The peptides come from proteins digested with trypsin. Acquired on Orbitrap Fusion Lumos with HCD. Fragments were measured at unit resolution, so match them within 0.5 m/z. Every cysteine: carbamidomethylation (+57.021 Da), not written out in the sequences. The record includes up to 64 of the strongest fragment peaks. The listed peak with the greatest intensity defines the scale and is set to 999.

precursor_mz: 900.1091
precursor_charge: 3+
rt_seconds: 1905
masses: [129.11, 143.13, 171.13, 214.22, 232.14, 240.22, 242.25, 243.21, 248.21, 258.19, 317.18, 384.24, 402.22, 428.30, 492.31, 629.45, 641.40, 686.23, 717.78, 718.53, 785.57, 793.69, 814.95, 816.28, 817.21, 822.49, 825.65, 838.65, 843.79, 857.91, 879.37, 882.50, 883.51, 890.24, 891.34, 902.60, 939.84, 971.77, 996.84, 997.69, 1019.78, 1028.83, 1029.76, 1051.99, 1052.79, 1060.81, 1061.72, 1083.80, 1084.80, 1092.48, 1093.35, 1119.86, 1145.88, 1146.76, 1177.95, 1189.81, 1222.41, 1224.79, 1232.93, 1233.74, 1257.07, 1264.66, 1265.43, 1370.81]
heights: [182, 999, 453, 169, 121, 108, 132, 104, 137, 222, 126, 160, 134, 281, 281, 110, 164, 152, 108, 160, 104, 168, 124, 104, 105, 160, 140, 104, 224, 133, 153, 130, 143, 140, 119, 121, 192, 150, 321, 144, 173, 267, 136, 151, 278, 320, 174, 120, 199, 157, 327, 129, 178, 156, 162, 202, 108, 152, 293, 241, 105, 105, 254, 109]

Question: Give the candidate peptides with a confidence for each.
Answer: AVSSGIQNYESKPDRYPISNPM(+15.99)TK
Chance of being right: 99%

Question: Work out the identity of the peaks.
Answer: 129.11 = y_1-H2O | 143.13 = a_2 | 171.13 = b_2 | 240.22 = b_3-H2O | 248.21 = y_2 | 258.19 = b_3 | 317.18 = a_4 | 384.24 = b_5-H2O | 402.22 = b_5 | 492.31 = y_4 | 686.23 = y_17+++ | 717.78 = y_12++ | 785.57 = y_20+++ | 825.65 = y_14++ | 971.77 = y_16++ | 1028.83 = y_17++ | 1092.48 = y_18++ | 1177.95 = y_20++ | 1264.66 = b_12 or y_22++